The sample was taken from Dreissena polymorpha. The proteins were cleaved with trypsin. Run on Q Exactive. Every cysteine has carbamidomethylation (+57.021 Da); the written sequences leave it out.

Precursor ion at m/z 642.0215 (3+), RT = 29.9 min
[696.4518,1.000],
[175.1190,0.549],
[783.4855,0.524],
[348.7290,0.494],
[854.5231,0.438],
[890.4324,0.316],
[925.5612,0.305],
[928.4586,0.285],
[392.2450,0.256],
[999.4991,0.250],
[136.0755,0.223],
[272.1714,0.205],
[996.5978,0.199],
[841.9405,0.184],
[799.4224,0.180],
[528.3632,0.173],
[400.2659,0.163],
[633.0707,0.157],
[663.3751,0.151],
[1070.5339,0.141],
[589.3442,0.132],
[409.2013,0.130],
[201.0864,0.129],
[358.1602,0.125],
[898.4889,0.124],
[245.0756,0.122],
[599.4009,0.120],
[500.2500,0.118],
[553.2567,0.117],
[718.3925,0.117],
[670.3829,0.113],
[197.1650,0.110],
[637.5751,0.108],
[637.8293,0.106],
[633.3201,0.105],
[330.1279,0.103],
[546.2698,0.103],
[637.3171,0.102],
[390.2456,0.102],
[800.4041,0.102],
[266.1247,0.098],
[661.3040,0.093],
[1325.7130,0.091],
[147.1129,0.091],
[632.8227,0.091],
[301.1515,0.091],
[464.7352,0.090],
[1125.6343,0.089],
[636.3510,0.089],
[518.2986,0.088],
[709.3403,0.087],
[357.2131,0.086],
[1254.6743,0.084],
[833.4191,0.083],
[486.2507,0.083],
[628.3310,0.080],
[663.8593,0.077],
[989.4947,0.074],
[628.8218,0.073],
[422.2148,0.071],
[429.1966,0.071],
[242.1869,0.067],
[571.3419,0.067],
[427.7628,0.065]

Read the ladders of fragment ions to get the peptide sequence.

Precursor: m/z 642.0215; charge: 3+; neutral mass: 1923.043 Da.

y ions, from the C-terminus, starting at water plus a proton (19.018):
y1 175.1190: +156.1012 = R
y2 272.1714: +97.0524 = P
y3 400.2659: +128.0945 = K
y4 528.3632: +128.0973 = K
y5 599.4009: +71.0377 = A
y6 696.4518: +97.0509 = P
y7 783.4855: +87.0337 = S
y8 854.5231: +71.0376 = A
y9 925.5612: +71.0381 = A
y10 996.5978: +71.0366 = A
y11 1125.6343: +129.0365 = E
y12 1254.6743: +129.0400 = E
y13 1325.7130: +71.0387 = A
MH+ exceeds the last y ion by 598.34, corresponding to a gap that this step does not resolve

b series, N-terminal end first, starting from the mass of a proton (1.007):
b2 242.1869: +241.1796 = a gap that could be K + L/I
b3 357.2131: +115.0262 = D
b4 486.2507: +129.0376 = E
b6 670.3829: +184.1322 = a gap that could be A + L/I
b7 799.4224: +129.0395 = E
b8 928.4586: +129.0362 = E
b9 999.4991: +71.0405 = A
b10 1070.5339: +71.0348 = A

From b 486.2507, y 1325.7130 and the neutral mass: 113.09 = L/I

Sequence with mass gaps: (241.1796 Da)DELAEEAAASPAKKPR. Each L may be isoleucine.

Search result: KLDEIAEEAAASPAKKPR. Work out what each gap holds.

Gap 241.1796 -> KL (241.179)
Its calculated mass is 1923.043 Da, and the precursor gives 1923.043.

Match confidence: 99%
What each peak is: y1 = 175.1190 | internal-AE = 201.0864 | b2 = 242.1869 | internal-DE = 245.0756 | y2 = 272.1714 | internal-AAAS = 301.1515 | internal-AEE = 330.1279 | y6^2 = 348.7290 | b3 = 357.2131 | internal-LDE = 358.1602 | y7^2 = 392.2450 | y3 = 400.2659 | y8^2 = 427.7628 | internal-DEIA = 429.1966 | b8^2 = 464.7352 | b4 = 486.2507 | b9^2 = 500.2500 | y4 = 528.3632 | y5 = 599.4009 | prec-NH3^3 = 636.3510 | b6 = 670.3829 | y6 = 696.4518 | y7 = 783.4855 | b7 = 799.4224 | y16-NH3^2 = 833.4191 | y16^2 = 841.9405 | y8 = 854.5231 | y17^2 = 898.4889 | y9 = 925.5612 | b8 = 928.4586 | y10 = 996.5978 | b9 = 999.4991 | b10 = 1070.5339 | y11 = 1125.6343 | y12 = 1254.6743 | y13 = 1325.7130